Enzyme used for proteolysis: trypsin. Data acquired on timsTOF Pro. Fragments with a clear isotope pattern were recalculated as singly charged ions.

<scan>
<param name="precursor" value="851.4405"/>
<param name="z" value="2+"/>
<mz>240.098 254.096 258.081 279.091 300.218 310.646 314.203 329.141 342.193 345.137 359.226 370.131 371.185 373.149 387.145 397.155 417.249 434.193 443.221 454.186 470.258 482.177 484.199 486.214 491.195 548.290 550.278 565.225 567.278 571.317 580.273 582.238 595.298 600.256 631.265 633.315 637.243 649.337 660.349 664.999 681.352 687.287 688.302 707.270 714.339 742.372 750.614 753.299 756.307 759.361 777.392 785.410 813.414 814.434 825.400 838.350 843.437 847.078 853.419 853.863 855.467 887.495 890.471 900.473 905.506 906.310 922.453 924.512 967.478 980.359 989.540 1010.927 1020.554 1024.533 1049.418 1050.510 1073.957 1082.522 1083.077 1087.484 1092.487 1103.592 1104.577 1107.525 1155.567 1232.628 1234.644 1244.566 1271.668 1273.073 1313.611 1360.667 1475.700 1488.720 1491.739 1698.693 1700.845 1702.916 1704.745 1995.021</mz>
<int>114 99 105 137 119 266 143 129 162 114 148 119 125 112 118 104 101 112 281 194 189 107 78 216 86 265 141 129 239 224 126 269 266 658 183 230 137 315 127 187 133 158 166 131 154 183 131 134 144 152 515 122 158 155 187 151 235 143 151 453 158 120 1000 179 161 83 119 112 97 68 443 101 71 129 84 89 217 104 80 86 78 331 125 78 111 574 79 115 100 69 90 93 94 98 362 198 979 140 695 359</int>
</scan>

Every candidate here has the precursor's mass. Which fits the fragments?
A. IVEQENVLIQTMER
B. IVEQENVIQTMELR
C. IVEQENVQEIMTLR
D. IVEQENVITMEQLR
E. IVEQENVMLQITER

B, sequence IVEQENVIQTMELR.

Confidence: 99%
Annotated peaks:
417.249 y3
548.290 y4
649.337 y5
777.392 y6
890.471 y7
989.540 y8
1103.592 y9
1232.628 y10
1360.667 y11
470.258 b4
314.203 a3